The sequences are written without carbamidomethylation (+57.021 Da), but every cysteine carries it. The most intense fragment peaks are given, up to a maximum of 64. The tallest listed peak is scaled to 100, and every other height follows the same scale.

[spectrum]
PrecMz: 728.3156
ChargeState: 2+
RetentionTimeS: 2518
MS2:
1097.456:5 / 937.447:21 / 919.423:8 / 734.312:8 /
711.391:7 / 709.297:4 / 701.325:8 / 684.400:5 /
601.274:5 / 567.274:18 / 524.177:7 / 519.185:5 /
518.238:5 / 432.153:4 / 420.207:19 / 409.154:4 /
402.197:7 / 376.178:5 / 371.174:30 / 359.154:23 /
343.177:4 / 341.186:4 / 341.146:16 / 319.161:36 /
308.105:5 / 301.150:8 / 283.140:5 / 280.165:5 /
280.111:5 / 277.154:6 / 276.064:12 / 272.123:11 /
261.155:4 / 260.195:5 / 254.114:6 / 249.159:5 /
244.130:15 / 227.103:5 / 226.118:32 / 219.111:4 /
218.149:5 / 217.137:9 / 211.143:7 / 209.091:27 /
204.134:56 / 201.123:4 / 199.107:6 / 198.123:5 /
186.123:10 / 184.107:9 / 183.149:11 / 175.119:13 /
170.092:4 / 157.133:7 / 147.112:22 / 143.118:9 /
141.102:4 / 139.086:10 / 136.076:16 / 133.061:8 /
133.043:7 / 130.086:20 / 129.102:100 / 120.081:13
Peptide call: DKDCPLCFTN(deam)GK 99%
Modifications: deamidation on N10
Chemical formula: C60H94N16O22S2
Theoretical neutral mass: 1454.6170 Da
Mass error: -0.2 ppm
Intensity explained: 70%
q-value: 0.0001
Species: Proteus mirabilis
Neutral mass: 1454.617 Da
Order taken from the database: D1-K2, P5-C7
Annotation:
- y1-H2O, 129.102
- y2, 204.134
- y3, 319.161
- b2-H2O, 226.118
- internal CPL, 371.174
- b3, 359.154
- y1, 147.112
- y8, 937.447
- y1-NH3, 130.086
- y4, 420.207
- y5, 567.274
- b3-H2O, 341.146
- b2, 244.130
- immonium F, 120.081
- internal DC, 276.064
- internal PL-CO, 183.149
- y2-H2O, 186.123
- y8-H2O, 919.423
- internal PLCFTN(deam), 734.312
- y3-H2O, 301.150
- y4-H2O, 402.197
- internal CFTN(deam), 524.177
- internal PL, 211.143
- immonium C(cam), 133.043
- internal CF-CO, 280.111
- b4, 519.185
- internal CF, 308.105
- b2-NH3, 227.103
- internal PLCF, 518.238
- internal CFT, 409.154
- y6-H2O, 709.297

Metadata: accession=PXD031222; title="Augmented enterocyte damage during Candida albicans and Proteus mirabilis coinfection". Organisms in this study: Candida albicans and Proteus mirabilis HI4320. Recorded for this sample: strain: HI4320; medium: KBM cell culture medium; treatment: none (unconditioned medium); time: 5 h. Digestion of the proteins employed trypsin. Data acquired on Q Exactive HF.